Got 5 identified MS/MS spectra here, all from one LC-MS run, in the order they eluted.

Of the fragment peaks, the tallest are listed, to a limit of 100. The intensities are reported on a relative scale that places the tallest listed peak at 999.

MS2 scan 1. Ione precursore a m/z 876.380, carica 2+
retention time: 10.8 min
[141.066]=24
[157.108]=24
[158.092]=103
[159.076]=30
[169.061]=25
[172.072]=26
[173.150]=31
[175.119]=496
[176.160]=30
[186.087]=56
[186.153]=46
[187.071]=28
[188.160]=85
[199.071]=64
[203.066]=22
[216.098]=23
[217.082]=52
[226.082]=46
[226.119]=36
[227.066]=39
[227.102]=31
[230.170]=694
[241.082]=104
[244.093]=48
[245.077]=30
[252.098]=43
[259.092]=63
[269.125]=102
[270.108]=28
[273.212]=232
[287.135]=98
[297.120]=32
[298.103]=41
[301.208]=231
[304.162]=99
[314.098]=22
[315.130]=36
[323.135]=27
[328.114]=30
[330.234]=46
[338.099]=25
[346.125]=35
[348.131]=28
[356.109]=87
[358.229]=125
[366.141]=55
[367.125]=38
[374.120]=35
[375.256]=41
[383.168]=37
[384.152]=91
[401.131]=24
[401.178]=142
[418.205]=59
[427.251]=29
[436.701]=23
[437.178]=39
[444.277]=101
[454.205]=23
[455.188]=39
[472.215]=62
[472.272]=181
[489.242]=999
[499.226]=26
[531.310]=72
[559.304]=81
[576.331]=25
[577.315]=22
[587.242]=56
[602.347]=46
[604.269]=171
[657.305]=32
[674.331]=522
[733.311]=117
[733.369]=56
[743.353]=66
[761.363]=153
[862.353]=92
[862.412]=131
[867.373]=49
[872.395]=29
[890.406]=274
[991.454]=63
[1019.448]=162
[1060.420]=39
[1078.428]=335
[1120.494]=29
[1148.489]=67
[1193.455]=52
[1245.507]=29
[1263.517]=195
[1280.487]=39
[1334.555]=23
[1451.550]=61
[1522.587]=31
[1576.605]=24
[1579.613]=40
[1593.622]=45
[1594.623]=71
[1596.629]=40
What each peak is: {"y1 +R": 175.119, "y2 +E": 304.162, "y3 +N": 418.205, "y4 +A": 489.242, "y5 +D": 604.269, "y6 +E": 733.311, "y7 +E": 862.353, "y9 +SE": 1078.428, "y10 +D": 1193.455, "y11 +S": 1280.487, "y13 +GN": 1451.550, "b1 +[TMT6plex]-A": 301.208, "b2 +G": 358.229, "b3 +N": 472.272, "b4 +S": 559.304, "b5 +D": 674.331, "b6 +S": 761.363, "b7 +E": 890.406, "b8 +E": 1019.448, "b9 +E": 1148.489, "b10 +D": 1263.517, "b11 +A": 1334.555, "y1-H2O": 157.108, "y1-NH3": 158.092, "y2-NH3": 287.135, "y3-NH3": 401.178, "y4-NH3": 472.215, "y5-NH3": 587.242, "y9-H2O": 1060.420, "b5-NH3": 657.305, "b6-H2O": 743.353, "b7-H2O": 872.395, "b10-H2O": 1245.507, "a1": 273.212, "a2": 330.234, "a3": 444.277, "a4": 531.310, "a6": 733.369, "a7": 862.412, "a8": 991.454, "a9": 1120.494, "parent-H2O++": 867.373, "int(DA-CO)": 159.076, "int(GN)": 172.072, "int(AN)": 186.087, "int(DA)": 187.071, "int(SE-H2O)": 199.071, "int(SD)": 203.066, "int(NE-CO)": 216.098, "int(SE)": 217.082, "int(NE-H2O)": 226.082, "int(ED-H2O)": 227.066, "int(EE-H2O)": 241.082, "int(NE)": 244.093, "int(ED)": 245.077, "int(EE)": 259.092, "int(ANE-H2O)": 297.120, "int(ANE)": 315.130, "int(SEE-H2O)": 328.114, "int(SEE)": 346.125, "int(EED-H2O)": 356.109, "int(EED)": 374.120, "cleaved tag": 230.170}
Assignment: [TMT6plex]-AGNSDSEEEDANER (0.99)
Mods: a TMT 6/10/11-plex tag on the N-terminus; Theoretical neutral mass: 1750.7445 Da; Share of listed intensity explained: 84%; Cleavages seen: 13 of 13; Measured neutral mass: 1750.745 Da; Order not shown by the fragments: none

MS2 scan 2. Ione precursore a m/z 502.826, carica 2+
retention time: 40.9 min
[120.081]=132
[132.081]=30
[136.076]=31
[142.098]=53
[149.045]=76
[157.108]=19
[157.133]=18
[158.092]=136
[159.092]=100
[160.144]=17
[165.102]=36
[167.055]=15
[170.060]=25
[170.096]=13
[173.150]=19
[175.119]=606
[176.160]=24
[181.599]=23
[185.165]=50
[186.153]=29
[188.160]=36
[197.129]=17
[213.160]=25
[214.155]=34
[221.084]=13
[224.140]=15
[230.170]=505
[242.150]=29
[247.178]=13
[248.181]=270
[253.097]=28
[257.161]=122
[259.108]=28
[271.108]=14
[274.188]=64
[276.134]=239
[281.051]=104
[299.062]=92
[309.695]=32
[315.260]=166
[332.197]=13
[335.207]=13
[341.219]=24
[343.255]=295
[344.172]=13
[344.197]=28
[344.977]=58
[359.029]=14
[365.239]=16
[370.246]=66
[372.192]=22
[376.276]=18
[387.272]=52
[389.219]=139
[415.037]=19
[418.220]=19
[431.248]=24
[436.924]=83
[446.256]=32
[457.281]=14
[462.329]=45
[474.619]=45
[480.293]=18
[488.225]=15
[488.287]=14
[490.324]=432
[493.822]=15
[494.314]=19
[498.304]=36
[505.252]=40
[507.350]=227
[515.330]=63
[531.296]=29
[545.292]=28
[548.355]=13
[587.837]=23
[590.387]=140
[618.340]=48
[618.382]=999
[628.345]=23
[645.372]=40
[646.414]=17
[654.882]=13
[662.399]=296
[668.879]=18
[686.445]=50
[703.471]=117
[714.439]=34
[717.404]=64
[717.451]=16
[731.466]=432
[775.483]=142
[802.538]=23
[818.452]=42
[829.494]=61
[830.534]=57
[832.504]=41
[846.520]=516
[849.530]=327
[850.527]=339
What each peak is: {"y1 +R": 175.119, "y2 +V": 274.188, "y3 +I": 387.272, "y5 +GA": 515.330, "y6 +F": 662.399, "b1 +[TMT6plex]-L": 343.255, "b2 +F": 490.324, "b4 +GA": 618.382, "b5 +I": 731.466, "b6 +V": 830.534, "y1-H2O": 157.108, "y1-NH3": 158.092, "y2-NH3": 257.161, "y3-NH3": 370.246, "y5-NH3": 498.304, "y6-NH3": 645.372, "a1": 315.260, "a2": 462.329, "a4": 590.387, "a5": 703.471, "a6": 802.538, "parent-H2O++": 493.822, "parent-NH3++": 494.314, "int(IV-CO)": 185.165, "int(IV)": 213.160, "int(GAI)": 242.150, "int(FGA)": 276.134, "int(GAIV)": 341.219, "int(FGAI)": 389.219, "imm. F": 120.081, "cleaved tag": 230.170}
Assignment: [TMT6plex]-LFGAIVR (0.85)
Mods: a TMT 6/10/11-plex tag on the N-terminus; Theoretical neutral mass: 1003.6381 Da; Share of listed intensity explained: 59%; Cleavages seen: 5 of 6; Measured neutral mass: 1003.637 Da; Order not shown by the fragments: G3-A4

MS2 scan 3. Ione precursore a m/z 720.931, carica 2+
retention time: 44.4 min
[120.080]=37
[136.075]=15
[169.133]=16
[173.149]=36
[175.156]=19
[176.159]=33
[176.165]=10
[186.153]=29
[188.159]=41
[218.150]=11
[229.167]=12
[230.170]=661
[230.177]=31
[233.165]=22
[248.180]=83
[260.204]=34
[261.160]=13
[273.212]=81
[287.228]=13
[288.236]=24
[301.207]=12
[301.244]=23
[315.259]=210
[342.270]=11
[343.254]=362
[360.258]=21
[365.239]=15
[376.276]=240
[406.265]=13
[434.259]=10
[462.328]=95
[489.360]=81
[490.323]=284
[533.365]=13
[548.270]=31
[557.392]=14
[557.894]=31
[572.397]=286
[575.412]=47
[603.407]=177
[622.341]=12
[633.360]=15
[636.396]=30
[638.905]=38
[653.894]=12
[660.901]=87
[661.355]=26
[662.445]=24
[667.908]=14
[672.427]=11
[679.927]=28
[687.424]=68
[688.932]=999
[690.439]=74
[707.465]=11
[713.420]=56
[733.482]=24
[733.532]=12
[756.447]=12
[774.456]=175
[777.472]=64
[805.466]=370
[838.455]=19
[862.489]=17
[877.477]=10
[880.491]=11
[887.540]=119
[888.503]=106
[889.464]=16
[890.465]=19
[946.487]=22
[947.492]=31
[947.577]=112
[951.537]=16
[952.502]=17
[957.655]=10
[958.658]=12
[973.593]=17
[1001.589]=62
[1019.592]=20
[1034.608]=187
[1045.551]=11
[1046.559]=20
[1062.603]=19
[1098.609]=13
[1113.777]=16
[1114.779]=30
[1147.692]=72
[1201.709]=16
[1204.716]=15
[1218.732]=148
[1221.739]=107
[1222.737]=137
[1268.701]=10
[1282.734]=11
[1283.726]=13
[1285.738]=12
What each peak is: {"y1 +K[TMT6plex]": 376.276, "y2 +I": 489.360, "y3 +M[Oxidation]": 636.396, "y5 +SD": 838.455, "y6 +L": 951.537, "y7 +F": 1098.609, "b1 +[TMT6plex]-L": 343.254, "b2 +F": 490.323, "b3 +L": 603.407, "b4 +S": 690.439, "b5 +D": 805.466, "b6 +M[Oxidation]": 952.502, "y3-CH4SO": 572.397, "y4-CH4SO": 687.424, "y5-CH4SO": 774.456, "y6-CH4SO": 887.540, "y7-CH4SO": 1034.608, "b4-H2O": 672.427, "b6-CH4SO": 888.503, "b7-CH4SO": 1001.589, "a1": 315.259, "a2": 462.328, "a3": 575.412, "a4": 662.445, "a5": 777.472, "parent-CH4SO++": 688.932, "imm. F": 120.080, "cleaved tag": 230.170}
Assignment: [TMT6plex]-LFLSDM[Oxidation]IK[TMT6plex] (0.99)
Mods: a TMT 6/10/11-plex tag on the N-terminus, oxidation on M6 and a TMT 6/10/11-plex tag on K8; Theoretical neutral mass: 1439.8464 Da; Share of listed intensity explained: 71%; Cleavages seen: 7 of 7; Source protein: Neurobeachin (Nbea, A0A8I6AP41); Species: Rattus norvegicus; Measured neutral mass: 1439.847 Da; Order not shown by the fragments: none

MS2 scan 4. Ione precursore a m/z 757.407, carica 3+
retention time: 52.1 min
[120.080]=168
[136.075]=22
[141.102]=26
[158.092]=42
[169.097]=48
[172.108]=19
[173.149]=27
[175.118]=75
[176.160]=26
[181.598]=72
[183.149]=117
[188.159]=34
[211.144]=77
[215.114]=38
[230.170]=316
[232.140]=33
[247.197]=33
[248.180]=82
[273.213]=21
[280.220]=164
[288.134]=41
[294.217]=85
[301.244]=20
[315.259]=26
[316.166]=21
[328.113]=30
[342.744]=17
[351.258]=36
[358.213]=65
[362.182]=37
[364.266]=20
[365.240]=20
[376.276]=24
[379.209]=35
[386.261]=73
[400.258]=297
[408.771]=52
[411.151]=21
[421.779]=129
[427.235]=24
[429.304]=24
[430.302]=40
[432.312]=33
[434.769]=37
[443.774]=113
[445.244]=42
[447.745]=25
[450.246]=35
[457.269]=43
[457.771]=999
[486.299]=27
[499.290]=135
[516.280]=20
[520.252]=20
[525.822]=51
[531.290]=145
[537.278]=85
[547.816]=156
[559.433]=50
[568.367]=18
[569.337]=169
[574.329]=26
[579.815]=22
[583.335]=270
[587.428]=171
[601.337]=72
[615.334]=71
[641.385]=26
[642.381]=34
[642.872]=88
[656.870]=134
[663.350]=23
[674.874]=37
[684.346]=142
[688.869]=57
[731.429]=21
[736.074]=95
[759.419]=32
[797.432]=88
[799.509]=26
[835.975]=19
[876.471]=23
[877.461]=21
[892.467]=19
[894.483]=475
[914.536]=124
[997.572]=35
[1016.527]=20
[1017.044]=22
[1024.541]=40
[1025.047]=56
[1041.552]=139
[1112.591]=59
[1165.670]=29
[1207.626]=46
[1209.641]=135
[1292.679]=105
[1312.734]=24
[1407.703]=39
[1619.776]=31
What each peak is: {"y1 +R": 175.118, "y2 +G": 232.140, "y3 +F": 379.209, "y4 +A": 450.246, "y5 +S": 537.278, "y6 +F": 684.346, "y7 +L": 797.432, "y8 +P": 894.483, "y8++": 447.745, "y9 +F": 1041.552, "y10 +A": 1112.591, "y11 +P": 1209.641, "b1 +[TMT6plex]-K[TMT6plex]": 587.428, "b1++": 294.217, "b2++ +P": 342.744, "b3 +D": 799.509, "b3++": 400.258, "b4 +D": 914.536, "b4++": 457.771, "b5++ +M[Oxidation]": 531.290, "b6++ +P": 579.815, "b7++ +A": 615.334, "b8++ +F": 688.869, "y1-NH3": 158.092, "y2-NH3": 215.114, "y3-NH3": 362.182, "y5-NH3": 520.252, "y8-H2O": 876.471, "y8-NH3": 877.461, "y12-CH4SO": 1292.679, "y13-CH4SO": 1407.703, "y15-CH4SO": 1619.776, "b5-CH4SO": 997.572, "b7-CH4SO": 1165.670, "b8-CH4SO": 1312.734, "a1": 559.433, "parent-CH4SO+++": 736.074, "int(PA-CO)": 141.102, "int(PA)": 169.097, "int(PL-CO)": 183.149, "int(PL)": 211.144, "int(PAF)": 316.166, "int(PDD)": 328.113, "int(FPL)": 358.213, "int(PLFS)": 445.244, "int(PLFSA)": 516.280, "int(PLFSAF)": 663.350, "imm. F": 120.080, "cleaved tag": 230.170}
Assignment: [TMT6plex]-K[TMT6plex]PDDM[Oxidation]PAFPLFSAFGR (0.99)
Mods: a TMT 6/10/11-plex tag on the N-terminus, a TMT 6/10/11-plex tag on K1 and oxidation on M5; Theoretical neutral mass: 2269.1971 Da; Share of listed intensity explained: 64%; Cleavages seen: 15 of 15; Source protein: Choline transporter-like protein 2 (Slc44a2, B4F795); Species: Rattus norvegicus; Measured neutral mass: 2269.199 Da; Order not shown by the fragments: none

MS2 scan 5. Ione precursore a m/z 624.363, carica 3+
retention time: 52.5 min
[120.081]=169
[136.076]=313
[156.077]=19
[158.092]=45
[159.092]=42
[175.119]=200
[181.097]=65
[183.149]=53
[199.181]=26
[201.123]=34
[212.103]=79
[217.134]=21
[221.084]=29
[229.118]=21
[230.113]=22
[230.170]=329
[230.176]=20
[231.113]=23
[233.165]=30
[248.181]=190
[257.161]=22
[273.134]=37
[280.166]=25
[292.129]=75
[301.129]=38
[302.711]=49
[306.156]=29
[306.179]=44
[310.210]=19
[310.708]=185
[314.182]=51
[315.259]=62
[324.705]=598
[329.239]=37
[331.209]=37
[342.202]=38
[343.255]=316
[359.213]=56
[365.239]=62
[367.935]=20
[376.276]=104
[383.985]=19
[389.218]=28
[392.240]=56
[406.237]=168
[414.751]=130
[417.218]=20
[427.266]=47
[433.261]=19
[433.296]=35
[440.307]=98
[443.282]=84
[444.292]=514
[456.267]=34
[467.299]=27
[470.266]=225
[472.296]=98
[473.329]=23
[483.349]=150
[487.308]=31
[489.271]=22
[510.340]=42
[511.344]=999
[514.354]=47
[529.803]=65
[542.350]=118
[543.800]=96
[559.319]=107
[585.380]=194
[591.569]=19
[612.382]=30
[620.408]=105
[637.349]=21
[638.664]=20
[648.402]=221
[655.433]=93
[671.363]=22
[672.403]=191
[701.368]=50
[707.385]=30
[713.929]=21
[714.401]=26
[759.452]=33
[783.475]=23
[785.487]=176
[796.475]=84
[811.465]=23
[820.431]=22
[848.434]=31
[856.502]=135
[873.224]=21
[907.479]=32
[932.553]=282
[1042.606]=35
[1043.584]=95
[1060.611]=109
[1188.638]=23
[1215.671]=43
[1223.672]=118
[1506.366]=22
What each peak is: {"y1 +R": 175.119, "y3 +GV": 331.209, "y4 +L": 444.292, "y5 +D": 559.319, "y5++": 280.166, "y6 +L": 672.403, "y7 +L": 785.487, "y8 +F": 932.553, "y9 +Q": 1060.611, "y10 +Y": 1223.672, "b1 +[TMT6plex]-L": 343.255, "b2 +P": 440.307, "b3 +A": 511.344, "b4 +H": 648.402, "b4++": 324.705, "b5 +Y": 811.465, "b5++": 406.237, "b6++ +Q": 470.266, "b7++ +F": 543.800, "b10++ +LLD": 714.401, "y1-NH3": 158.092, "y2-NH3": 257.161, "y3-NH3": 314.182, "y4-NH3": 427.266, "y9-H2O": 1042.606, "y9-NH3": 1043.584, "y12-H2O++": 707.385, "a1": 315.259, "a3": 483.349, "a4": 620.408, "a5": 783.475, "int(LD-CO)": 201.123, "int(LD)": 229.118, "int(HY-CO)": 273.134, "int(YQ)": 292.129, "int(HY)": 301.129, "int(PAH)": 306.156, "int(LLD)": 342.202, "int(QFL)": 389.218, "int(FLLD)": 489.271, "imm. F": 120.081, "imm. Y": 136.076, "cleaved tag": 230.170}
Assignment: [TMT6plex]-LPAHYQFLLDLGVR (0.99)
Mods: a TMT 6/10/11-plex tag on the N-terminus; Theoretical neutral mass: 1870.0668 Da; Share of listed intensity explained: 68%; Cleavages seen: 12 of 13; Source protein: Dual specificity protein phosphatase 23 (Dusp23, D3ZRL3); Species: Rattus norvegicus; Measured neutral mass: 1870.067 Da; Order not shown by the fragments: G12-V13

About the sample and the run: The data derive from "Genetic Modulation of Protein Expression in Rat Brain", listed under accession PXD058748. Organism: Rattus norvegicus. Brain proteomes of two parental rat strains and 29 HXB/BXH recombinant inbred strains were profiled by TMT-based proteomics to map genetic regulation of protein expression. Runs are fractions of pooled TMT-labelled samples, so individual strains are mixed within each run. Conditions of this sample: material: whole brain. The protease here was trypsin. MS/MS on Orbitrap Fusion, fragmentation by HCD.